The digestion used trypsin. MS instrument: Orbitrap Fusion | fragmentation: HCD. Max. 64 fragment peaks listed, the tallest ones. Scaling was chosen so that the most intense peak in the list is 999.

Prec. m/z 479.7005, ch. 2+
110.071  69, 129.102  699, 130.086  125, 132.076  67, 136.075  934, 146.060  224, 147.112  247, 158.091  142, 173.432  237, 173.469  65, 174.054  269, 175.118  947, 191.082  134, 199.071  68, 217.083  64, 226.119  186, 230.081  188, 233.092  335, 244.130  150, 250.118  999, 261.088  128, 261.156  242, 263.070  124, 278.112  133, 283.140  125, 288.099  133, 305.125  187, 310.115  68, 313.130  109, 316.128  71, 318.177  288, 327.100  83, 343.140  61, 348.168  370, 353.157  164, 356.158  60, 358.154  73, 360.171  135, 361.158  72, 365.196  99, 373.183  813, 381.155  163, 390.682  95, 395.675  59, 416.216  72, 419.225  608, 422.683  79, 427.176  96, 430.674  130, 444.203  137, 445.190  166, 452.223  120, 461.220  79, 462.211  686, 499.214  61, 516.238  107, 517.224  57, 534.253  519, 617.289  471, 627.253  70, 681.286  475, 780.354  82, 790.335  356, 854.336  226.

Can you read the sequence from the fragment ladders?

A neutral mass of 957.386 Da follows from the precursor at m/z 479.7005 with charge 2+.

Beginning at water plus a proton (19.018), read the y ions from the C-terminus:
y1 147.112: +128.094 = K
y2 261.156: +114.044 = N
y3 318.177: +57.021 = G
y4 419.225: +101.048 = T
y5 534.253: +115.028 = D
y6 681.286: +147.033 = M(+15.99)
MH+ - last y ion: 277.11 = a mass that would fit N + Y

Partial sequence: <gap 277.11>M(+15.99)DTGNK.

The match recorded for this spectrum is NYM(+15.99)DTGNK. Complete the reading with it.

NY weighs 277.106, for the gap of 277.11.
The whole peptide comes to 957.386 Da, against 957.386 measured.

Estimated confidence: confident, 99%
Explained peaks:
129.102 → y1-H2O
130.086 → y1-NH3
136.075 → Y immonium
147.112 → y1
244.130 → y2-NH3
250.118 → a2
261.088 → b2-NH3
261.156 → y2
278.112 → b2
318.177 → y3
390.682 → y7-CH4SO²⁺
419.225 → y4
422.683 → y7²⁺
516.238 → y5-H2O
517.224 → y5-NH3
534.253 → y5
617.289 → y6-CH4SO
681.286 → y6
780.354 → y7-CH4SO